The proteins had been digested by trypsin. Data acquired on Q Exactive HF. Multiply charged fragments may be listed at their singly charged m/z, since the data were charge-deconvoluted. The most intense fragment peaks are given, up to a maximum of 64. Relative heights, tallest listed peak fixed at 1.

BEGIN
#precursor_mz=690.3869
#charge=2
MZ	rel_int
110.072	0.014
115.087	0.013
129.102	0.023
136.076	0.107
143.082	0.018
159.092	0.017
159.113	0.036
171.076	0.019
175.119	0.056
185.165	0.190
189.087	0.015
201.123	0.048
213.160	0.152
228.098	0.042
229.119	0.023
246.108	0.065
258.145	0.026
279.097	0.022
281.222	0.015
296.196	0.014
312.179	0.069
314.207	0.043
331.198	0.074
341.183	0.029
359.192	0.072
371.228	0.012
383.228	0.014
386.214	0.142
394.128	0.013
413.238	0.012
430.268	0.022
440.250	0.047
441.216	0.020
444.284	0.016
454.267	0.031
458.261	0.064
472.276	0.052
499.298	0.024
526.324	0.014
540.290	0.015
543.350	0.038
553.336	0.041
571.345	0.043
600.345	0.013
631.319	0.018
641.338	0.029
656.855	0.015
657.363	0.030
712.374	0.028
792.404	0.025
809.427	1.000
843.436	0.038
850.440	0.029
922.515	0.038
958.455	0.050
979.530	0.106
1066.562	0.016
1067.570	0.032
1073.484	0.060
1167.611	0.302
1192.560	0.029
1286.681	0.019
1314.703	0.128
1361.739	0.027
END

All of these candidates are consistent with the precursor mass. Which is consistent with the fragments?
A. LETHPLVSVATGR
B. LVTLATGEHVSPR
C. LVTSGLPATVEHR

C: LVTSGLPATVEHR.

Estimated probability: 99%
Fragment assignments:
- Imm-H, 110.072
- internal TS-18, 171.076
- y1, 175.119
- a2, 185.165
- internal TS, 189.087
- internal VT, 201.123
- b2, 213.160
- internal TSG-18, 228.098
- internal VE, 229.119
- internal TSG, 246.108
- internal SGL, 258.145
- b3-18, 296.196
- y2, 312.179
- b3, 314.207
- internal TSGL, 359.192
- b4-18, 383.228
- a5, 430.268
- b5-18, 440.250
- y3, 441.216
- b5, 458.261
- y4, 540.290
- a6, 543.350
- b6-18, 553.336
- b6, 571.345
- y5, 641.338
- y6, 712.374
- y7-17, 792.404
- y7, 809.427
- y8, 922.515
- y9, 979.530
- y10, 1066.562
- y11, 1167.611